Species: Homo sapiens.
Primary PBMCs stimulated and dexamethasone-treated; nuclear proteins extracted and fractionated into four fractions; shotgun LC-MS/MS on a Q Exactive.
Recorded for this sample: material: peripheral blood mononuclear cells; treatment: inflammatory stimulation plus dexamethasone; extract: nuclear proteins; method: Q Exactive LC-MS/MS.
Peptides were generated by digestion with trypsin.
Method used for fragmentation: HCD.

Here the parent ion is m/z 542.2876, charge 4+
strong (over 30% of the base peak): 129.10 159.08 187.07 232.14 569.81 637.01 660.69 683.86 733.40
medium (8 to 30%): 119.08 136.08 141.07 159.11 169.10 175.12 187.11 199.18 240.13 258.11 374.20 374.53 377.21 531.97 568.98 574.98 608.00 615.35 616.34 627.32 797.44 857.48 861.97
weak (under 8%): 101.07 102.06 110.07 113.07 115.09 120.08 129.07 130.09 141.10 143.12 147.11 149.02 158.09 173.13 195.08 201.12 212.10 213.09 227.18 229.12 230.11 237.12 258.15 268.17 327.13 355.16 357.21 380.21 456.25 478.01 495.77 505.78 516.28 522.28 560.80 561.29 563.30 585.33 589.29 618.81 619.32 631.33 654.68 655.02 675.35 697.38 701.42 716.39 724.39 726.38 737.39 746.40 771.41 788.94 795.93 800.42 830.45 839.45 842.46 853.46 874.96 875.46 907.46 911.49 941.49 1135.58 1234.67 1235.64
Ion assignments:
175.12: y1
232.14: y2
377.21: y6²⁺
505.78: y8²⁺
569.81: y9²⁺
380.21: y9³⁺
627.32: y10²⁺
683.86: y11²⁺
456.25: y11³⁺
733.40: y12²⁺
797.44: y13²⁺
531.97: y13³⁺
861.97: y14²⁺
574.98: y14³⁺
608.00: y15³⁺
637.01: y16³⁺
478.01: y16⁴⁺
660.69: y17³⁺
495.77: y17⁴⁺
187.07: b2
258.11: b3
800.42: b8
158.09: y1-NH3
560.80: y9-H2O²⁺
561.29: y9-NH3²⁺
618.81: y10-NH3²⁺
675.35: y11-NH3²⁺
724.39: y12-H2O²⁺
327.13: b4-H2O
159.08: a2
230.11: a3
159.11: internal SV-CO
169.10: internal SV-H2O
187.11: internal SV
201.12: internal VE-CO
229.12: internal VE
240.13: internal EK-H2O
258.15: internal EK
357.21: internal VEK
522.28: internal HRLD
101.07: imm. Q
102.06: imm. E
110.07: imm. H
What it could be: {"DAASVEKVLDQKEHRLDGR": 0.99}
Monoisotopic mass: 2165.1189 Da
Precursor error: +1.1 ppm
Matched intensity: 68%
Cleavages seen: 13 of 18
Residues whose order the peaks leave open: D1-A2, K12-E13, H14-D17